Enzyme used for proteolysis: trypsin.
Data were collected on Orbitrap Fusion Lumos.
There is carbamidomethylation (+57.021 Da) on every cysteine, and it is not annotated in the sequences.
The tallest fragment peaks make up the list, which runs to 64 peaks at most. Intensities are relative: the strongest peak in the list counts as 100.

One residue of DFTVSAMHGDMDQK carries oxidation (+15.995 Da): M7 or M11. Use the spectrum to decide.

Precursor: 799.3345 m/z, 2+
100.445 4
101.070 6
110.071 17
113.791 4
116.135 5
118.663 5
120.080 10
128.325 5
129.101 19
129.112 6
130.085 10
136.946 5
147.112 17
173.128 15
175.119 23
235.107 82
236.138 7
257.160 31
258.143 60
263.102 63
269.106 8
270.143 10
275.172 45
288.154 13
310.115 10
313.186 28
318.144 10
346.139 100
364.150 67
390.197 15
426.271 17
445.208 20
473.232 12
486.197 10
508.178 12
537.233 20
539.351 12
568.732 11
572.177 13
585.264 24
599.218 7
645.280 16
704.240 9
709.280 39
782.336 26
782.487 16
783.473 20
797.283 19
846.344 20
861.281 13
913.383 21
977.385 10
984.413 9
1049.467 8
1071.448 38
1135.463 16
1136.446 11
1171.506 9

The site that agrees with y4+ at 537.233, y6+ at 709.280 and y7+ at 846.344 is M11 and not M7. The site is M11, and the peptide is written DFTVSAMHGDM[Oxidation]DQK.

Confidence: 0.99
What each peak is: b3-H2O+ 346.139 | a2+ 235.107 | b3+ 364.150 | b2+ 263.102 | y2-NH3+ 258.143 | y2+ 275.172 | y6+ 709.280 | y10-CH4SO+ 1071.448 | y2-H2O+ 257.160 | y8-CH4SO+ 913.383 | y7+ 846.344 | y4+ 537.233 | b4-H2O+ 445.208 | y1-H2O+ 129.101 | imm. H 110.071 | y1+ 147.112 | y10+ 1135.463 | y6-CH4SO+ 645.280 | y3+ 390.197 | internal TVS 288.154 | y4-CH4SO+ 473.232 | internal TVS-H2O 270.143 | y1-NH3+ 130.085 | internal HGD 310.115 | y8+ 977.385 | imm. F 120.080 | y9-CH4SO+ 984.413 | internal MH 269.106 | imm. Q 101.070